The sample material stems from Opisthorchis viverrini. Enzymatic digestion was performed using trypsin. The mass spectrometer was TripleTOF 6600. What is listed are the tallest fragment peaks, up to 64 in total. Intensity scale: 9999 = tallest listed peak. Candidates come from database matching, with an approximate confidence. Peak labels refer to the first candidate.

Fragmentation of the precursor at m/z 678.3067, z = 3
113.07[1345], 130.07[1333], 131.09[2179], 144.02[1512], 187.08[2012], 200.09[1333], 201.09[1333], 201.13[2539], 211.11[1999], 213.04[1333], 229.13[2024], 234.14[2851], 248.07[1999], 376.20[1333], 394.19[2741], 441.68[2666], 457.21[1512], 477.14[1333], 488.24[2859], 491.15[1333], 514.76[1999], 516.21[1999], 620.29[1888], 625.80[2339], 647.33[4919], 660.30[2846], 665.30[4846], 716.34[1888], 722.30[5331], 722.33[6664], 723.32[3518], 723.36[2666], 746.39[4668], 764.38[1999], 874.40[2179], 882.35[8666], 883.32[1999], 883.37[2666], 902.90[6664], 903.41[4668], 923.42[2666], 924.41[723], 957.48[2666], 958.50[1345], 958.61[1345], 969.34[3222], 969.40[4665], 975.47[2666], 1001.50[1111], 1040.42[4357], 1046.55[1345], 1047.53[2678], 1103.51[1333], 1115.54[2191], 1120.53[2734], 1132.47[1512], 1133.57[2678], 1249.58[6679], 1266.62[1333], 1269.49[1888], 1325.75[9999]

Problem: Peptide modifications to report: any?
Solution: Yep: carbamidomethylation on C13 and carbamidomethylation on C18.

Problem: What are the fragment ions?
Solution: {"211.11": "b2-H2O", "229.13": "b2", "234.14": "y2", "248.07": "int. SC(cam)", "394.19": "y3", "441.68": "y8++", "488.24": "b10-H2O++", "647.33": "b6-H2O", "665.30": "b6", "722.33": "y7", "746.39": "b7-H2O", "764.38": "b7", "874.40": "y17++", "882.35": "y8", "902.90": "y18++", "903.41": "y18++ M+1", "969.40": "y9", "975.47": "b10-H2O", "1040.42": "y10", "1046.55": "b11-H2O", "1133.57": "b12-H2O", "1269.49": "y13"}

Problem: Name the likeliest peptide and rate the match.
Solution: {"EVGELHVAGTASC(cam)GDGVC(cam)SK": "very strong, 99%"}